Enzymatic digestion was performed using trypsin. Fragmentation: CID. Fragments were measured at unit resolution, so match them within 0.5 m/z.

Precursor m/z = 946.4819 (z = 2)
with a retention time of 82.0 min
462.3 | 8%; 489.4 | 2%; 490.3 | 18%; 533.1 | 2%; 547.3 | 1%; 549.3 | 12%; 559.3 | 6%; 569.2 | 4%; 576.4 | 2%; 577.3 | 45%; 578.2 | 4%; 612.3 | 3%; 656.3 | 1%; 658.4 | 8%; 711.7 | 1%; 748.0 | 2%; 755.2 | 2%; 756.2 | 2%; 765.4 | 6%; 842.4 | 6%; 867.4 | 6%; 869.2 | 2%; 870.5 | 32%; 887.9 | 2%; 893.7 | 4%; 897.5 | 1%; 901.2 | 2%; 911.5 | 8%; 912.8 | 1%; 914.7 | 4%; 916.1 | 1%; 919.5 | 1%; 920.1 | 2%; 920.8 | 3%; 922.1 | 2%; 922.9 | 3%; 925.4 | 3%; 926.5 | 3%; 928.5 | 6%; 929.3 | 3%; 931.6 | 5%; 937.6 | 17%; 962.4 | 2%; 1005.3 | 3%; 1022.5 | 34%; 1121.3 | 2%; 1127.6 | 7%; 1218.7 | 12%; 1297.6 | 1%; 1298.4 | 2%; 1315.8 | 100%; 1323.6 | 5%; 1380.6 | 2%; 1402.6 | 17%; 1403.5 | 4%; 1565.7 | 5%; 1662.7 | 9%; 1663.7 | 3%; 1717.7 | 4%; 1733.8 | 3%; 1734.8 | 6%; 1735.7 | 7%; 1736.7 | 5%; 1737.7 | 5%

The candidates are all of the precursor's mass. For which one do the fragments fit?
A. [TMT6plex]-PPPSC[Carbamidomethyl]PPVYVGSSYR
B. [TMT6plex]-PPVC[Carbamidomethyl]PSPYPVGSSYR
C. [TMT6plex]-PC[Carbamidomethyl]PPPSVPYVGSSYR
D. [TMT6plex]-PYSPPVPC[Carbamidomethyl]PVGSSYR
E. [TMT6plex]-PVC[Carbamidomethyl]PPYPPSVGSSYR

D
The counts of b and y ions that match are 6 for A, 9 for B, 6 for C, 17 for D and 6 for E.

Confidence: near certain
What each peak is: 462.3 a2+ | 490.3 b2+ | 549.3 a3+ | 559.3 b3-H2O+ | 569.2 y5+ | 577.3 b3+ | 578.2 b3+ iso1 | 656.3 b4-H2O+ | 658.4 y12++ | 765.4 y7+ | 842.4 a6+ | 870.5 b6+ | 925.4 y8+ | 937.6 prec-H2O++ | 1005.3 y9-NH3+ | 1022.5 y9+ | 1127.6 b8+ | 1218.7 y11+ | 1315.8 y12+ | 1323.6 b10+ | 1380.6 b11+ | 1402.6 y13+ | 1403.5 y13+ iso1 | 1565.7 y14+ | 1717.7 b14+